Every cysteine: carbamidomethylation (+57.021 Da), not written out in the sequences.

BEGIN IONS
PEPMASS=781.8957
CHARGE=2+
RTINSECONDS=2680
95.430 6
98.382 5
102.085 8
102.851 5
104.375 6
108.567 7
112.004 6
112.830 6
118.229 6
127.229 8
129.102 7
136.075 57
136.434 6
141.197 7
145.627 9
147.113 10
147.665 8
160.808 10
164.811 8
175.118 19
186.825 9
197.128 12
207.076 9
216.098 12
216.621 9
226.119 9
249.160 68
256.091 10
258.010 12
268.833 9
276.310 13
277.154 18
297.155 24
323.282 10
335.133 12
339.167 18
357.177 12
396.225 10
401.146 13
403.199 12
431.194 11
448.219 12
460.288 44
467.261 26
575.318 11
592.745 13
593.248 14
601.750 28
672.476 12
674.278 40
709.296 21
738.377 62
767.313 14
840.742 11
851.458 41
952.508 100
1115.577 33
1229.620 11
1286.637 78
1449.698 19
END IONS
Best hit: LYGNYTIYDIATR - 0.99
Modifications: none
Molecular formula: C72H107N17O22
Calculated monoisotopic mass: 1561.7777 Da
Mass error: -0.5 ppm
Backbone bonds with an ion: 10 of 12
Neutral mass: 1561.777 Da
Stretches of unproven order: I10-T12
Annotation: 175.118 y1, 460.288 y4, 575.318 y5, 738.377 y6, 851.458 y7, 952.508 y8, 1115.577 y9, 1229.620 y10, 1286.637 y11, 1449.698 y12, 277.154 b2, 448.219 b4, 431.194 b4-NH3, 249.160 a2, 335.133 int(YGN), 136.075 imm Y

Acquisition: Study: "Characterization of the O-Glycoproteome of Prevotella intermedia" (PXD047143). The sample originates from Prevotella intermedia ATCC 25611 = DSM 20706. The sample: strain: ATCC 25611. The proteins underwent trypsin digestion. Data were collected on Orbitrap Fusion Lumos.